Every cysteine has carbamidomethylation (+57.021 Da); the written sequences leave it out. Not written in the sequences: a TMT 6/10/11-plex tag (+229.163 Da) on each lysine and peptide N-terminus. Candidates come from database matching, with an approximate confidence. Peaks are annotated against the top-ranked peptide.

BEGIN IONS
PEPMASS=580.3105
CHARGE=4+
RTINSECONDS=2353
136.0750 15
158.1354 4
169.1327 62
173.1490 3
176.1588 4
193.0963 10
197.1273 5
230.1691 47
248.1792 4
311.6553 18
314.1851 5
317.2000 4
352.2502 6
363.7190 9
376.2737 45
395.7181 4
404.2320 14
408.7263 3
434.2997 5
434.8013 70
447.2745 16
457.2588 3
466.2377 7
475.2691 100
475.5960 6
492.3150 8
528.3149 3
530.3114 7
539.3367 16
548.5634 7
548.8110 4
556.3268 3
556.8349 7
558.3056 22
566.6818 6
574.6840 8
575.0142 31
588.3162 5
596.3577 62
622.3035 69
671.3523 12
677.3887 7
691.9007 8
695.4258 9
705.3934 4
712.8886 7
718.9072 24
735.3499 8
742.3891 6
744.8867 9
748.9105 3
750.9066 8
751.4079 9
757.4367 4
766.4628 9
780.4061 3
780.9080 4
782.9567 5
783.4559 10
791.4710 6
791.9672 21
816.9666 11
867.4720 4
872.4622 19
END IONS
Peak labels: 376.2737 y1+ +K | 539.3367 y2+ +Y | 596.3577 y3+ +G | 695.4258 y4+ +V | 766.4628 y5+ +A | 677.3887 y8++ +KDD | 750.9066 y9++ +M(ox) | 317.2000 b1+ +S | 404.2320 b2+ +S | 475.2691 b3+ +A | 622.3035 b4+ +M(ox) | 718.9072 y9-CH4SO++ | 742.3891 y9-NH3++ | 457.2588 b3-H2O+ | 558.3056 b4-CH4SO+ | 447.2745 a3+ | 169.1327 PV-CO internal | 197.1273 PV internal | 588.3162 KDD internal | 735.3499 M(ox)KDD internal | 136.0750 immonium Y | 230.1691 whole tag | 751.4079 y9++ 13C
Best hit: SSAM(ox)PVM(ox)KDDAVGYK
Est. probability: 99%
Also possible: none close
PTMs: oxidation on M4 and oxidation on M7
Share of listed intensity explained: 60%
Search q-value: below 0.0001

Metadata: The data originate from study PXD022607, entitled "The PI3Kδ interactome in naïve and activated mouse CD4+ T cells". The sample was prepared from Mus musculus. Experimental condition: material: CD4+ T cell blasts; extract: streptavidin affinity purification; mixed: p110δ-AviTag vs control pull-down, unstimulated vs TCR-stimulated. Digestion protease: trypsin. Data were collected with HCD fragmentation on Q Exactive Plus.